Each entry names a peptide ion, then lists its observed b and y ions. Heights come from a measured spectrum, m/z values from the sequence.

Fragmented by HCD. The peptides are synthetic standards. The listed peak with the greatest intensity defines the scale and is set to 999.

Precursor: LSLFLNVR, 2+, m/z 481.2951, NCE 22
175.119	35	y(1)
201.123	511	b(2)
274.187	32	y(2)
314.207	111	b(3)
324.695	34	y(5)^2
381.237	410	y(6)^2
388.230	213	y(3)
424.753	47	y(7)^2
461.276	91	b(4)
501.314	630	y(4)
574.360	22	b(5)
648.383	999	y(5)
688.403	6	b(6)
761.467	821	y(6)
787.471	8	b(7)
848.499	509	y(7)

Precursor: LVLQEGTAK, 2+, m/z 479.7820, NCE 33
147.113	125	y(1)
213.160	445	b(2)
218.150	55	y(2)
319.198	33	y(3)
326.244	16	b(3)
373.706	84	y(7)^2
376.219	142	y(4)
505.262	244	y(5)
633.320	230	y(6)
746.404	999	y(7)
845.473	132	y(8)

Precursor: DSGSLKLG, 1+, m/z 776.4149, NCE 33
189.123	20	y(2)
203.066	169	b(2)
260.088	95	b(3)
317.218	800	y(3)
347.120	999	b(4)
430.302	128	y(4)
460.204	408	b(5)
517.334	37	y(5)
574.356	41	y(6)
588.299	154	b(6)
661.388	100	y(7)
701.383	824	b(7)

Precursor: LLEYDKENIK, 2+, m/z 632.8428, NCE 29
147.113	180	y(1)
227.175	587	b(2)
260.197	58	y(2)
316.192	6	y(5)^2
356.218	153	b(3)
373.706	8	y(6)^2
374.240	92	y(3)
455.237	126	y(7)^2
503.282	88	y(4)
519.281	9	b(4)
519.759	521	y(8)^2
576.301	730	y(9)^2
631.377	203	y(5)
634.308	35	b(5)
746.404	262	y(6)
891.446	58	b(7)
909.468	583	y(7)
1005.489	139	b(8)
1038.510	999	y(8)
1118.573	78	b(9)
1151.594	110	y(9)

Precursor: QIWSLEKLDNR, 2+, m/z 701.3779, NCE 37
175.119	162	y(1)
242.150	242	b(2)
289.162	999	y(2)
323.188	14	y(5)^2
404.189	117	y(3)
428.229	49	b(3)
444.251	31	y(7)^2
487.767	92	y(8)^2
515.261	25	b(4)
517.273	180	y(4)
557.301	9	b(9)^2
580.807	120	y(9)^2
628.345	46	b(5)
637.349	9	y(10)^2
645.368	354	y(5)
757.388	61	b(6)
774.410	419	y(6)
887.495	289	y(7)
974.527	639	y(8)
1113.594	10	b(9)
1160.606	687	y(9)
1273.690	24	y(10)

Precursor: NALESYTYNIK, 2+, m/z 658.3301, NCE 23
147.113	45	y(1)
186.087	385	b(2)
260.197	28	y(2)
299.171	515	b(3)
374.240	54	y(3)
428.214	213	b(4)
509.248	6	y(8)^2
515.246	53	b(5)
537.303	82	y(4)
565.790	174	y(9)^2
601.309	40	y(10)^2
638.351	159	y(5)
678.309	15	b(6)
779.357	18	b(7)
801.414	193	y(6)
888.446	681	y(7)
942.420	5	b(8)
1017.489	999	y(8)
1056.463	7	b(9)
1130.573	559	y(9)
1169.547	18	b(10)
1201.610	10	y(10)

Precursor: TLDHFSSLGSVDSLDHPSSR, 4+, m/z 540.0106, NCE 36
175.119	155	y(1)
215.139	142	b(2)
292.151	134	y(5)^2
300.151	28	y(8)^3
349.183	67	y(3)
349.664	60	y(6)^2
406.206	73	y(7)^2
446.236	999	y(4)
449.723	207	y(8)^2
467.225	143	b(4)
507.236	382	y(9)^2
556.770	91	y(10)^2
583.295	702	y(5)
600.286	84	y(11)^2
614.293	145	b(5)
628.797	182	y(12)^2
698.322	278	y(6)
701.325	71	b(6)
788.357	152	b(7)
811.406	131	y(7)
898.438	159	y(8)
958.463	50	b(9)
1013.465	178	y(9)
1045.495	27	b(10)

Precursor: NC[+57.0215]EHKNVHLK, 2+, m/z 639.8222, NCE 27
147.113	609	y(1)
260.197	506	y(2)
397.256	145	y(3)
510.227	488	b(8)^2
541.182	145	b(4)
566.769	999	b(9)^2
582.801	209	y(9)^2
610.367	121	y(5)
875.521	201	y(7)
882.389	192	b(7)
1004.564	146	y(8)
1019.448	800	b(8)
1132.532	342	b(9)

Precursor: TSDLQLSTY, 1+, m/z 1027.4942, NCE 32
182.081	44	y(1)
189.087	113	b(2)
283.129	77	y(2)
304.114	999	b(3)
370.161	19	y(3)
417.198	421	b(4)
545.257	287	b(5)
611.304	10	y(5)
658.341	113	b(6)
745.373	17	b(7)
846.420	9	b(8)

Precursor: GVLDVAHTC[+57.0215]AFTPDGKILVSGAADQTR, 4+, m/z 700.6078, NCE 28
157.097	210	b(2)
295.648	62	y(5)^2
403.194	96	y(8)^2
404.225	183	y(3)
484.277	58	b(5)
509.942	243	y(15)^3
519.252	223	y(4)
586.282	135	b(11)^2
590.289	340	y(5)
636.806	137	b(12)^2
661.326	218	y(6)
694.694	179	b(20)^3
703.353	53	y(20)^3
715.884	67	y(14)^2
718.348	493	y(7)
764.410	999	y(15)^2
772.718	50	y(22)^3
799.402	104	b(24)^3
805.380	826	y(8)
814.934	269	y(16)^2
844.083	140	y(24)^3
875.771	75	b(26)^3
881.778	284	y(25)^3
891.946	80	b(17)^2
904.448	379	y(9)
948.488	96	b(18)^2
1017.532	335	y(10)
1024.488	280	b(10)
1054.526	97	y(20)^2
1130.616	199	y(11)
1171.556	194	b(11)
1272.604	142	b(12)

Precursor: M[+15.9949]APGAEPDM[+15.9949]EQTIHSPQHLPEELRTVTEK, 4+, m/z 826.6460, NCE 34
147.113	128	y(1)
219.080	346	b(2)
316.133	45	b(3)
377.203	51	y(3)
423.756	34	y(7)^2
444.191	52	b(5)
476.271	72	y(4)
488.277	31	y(8)^2
573.234	43	b(6)
601.325	313	y(10)^2
657.867	37	y(11)^2
726.396	52	y(12)^2
838.952	258	y(14)^2
846.504	107	y(7)
882.468	185	y(15)^2
911.117	179	y(23)^3
943.437	78	b(25)^3
950.997	195	y(16)^2
975.547	60	y(8)
1007.539	75	y(17)^2
1029.168	118	y(27)^3
1058.063	107	y(18)^2
1201.642	999	y(10)
1314.726	103	y(11)
1366.171	97	y(23)^2
1451.785	50	y(12)
1676.897	41	y(14)

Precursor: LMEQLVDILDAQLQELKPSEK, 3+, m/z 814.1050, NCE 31
147.113	325	y(1)
245.132	388	b(2)
374.174	150	b(3)
460.240	999	y(4)
502.233	176	b(4)
536.306	60	y(9)^2
588.335	372	y(5)
635.854	75	y(11)^2
693.367	186	y(12)^2
701.419	277	y(6)
714.385	85	b(6)
749.909	192	y(13)^2
806.451	197	y(14)^2
830.462	181	y(7)
863.965	371	y(15)^2
913.499	324	y(16)^2
942.496	72	b(8)
958.520	174	y(8)
970.041	181	y(17)^2
1071.604	256	y(9)
1098.592	166	y(19)^2
1199.663	124	y(10)
1270.700	186	y(11)
1385.727	284	y(12)
1498.811	103	y(13)
1726.922	92	y(15)

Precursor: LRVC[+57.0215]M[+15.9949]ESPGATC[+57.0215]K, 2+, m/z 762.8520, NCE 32
147.113	319	y(1)
270.192	99	b(2)
307.143	999	y(2)
408.191	574	y(3)
446.704	79	b(7)^2
479.228	129	y(4)
523.742	102	b(9)^2
529.292	50	b(4)
536.250	90	y(5)
559.260	46	b(10)^2
609.784	76	b(11)^2
633.302	691	y(6)
676.327	61	b(5)
720.334	250	y(7)
805.370	179	b(6)
892.402	639	b(7)
1046.476	128	b(9)
1117.513	350	b(10)
1156.443	52	y(10)
1218.561	303	b(11)
1255.512	56	y(11)
1378.591	61	b(12)

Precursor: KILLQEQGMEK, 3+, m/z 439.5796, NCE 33
147.113	453	y(1)
232.612	15	y(4)^2
242.186	183	b(2)
276.155	385	y(2)
296.642	20	y(5)^2
298.710	35	b(5)^2
355.270	702	b(3)
407.196	171	y(3)
425.192	13	y(7)^2
464.217	999	y(4)
468.354	655	b(4)
592.276	255	y(5)
596.413	137	b(5)
721.319	363	y(6)
725.456	116	b(6)
849.377	40	y(7)
910.536	17	b(8)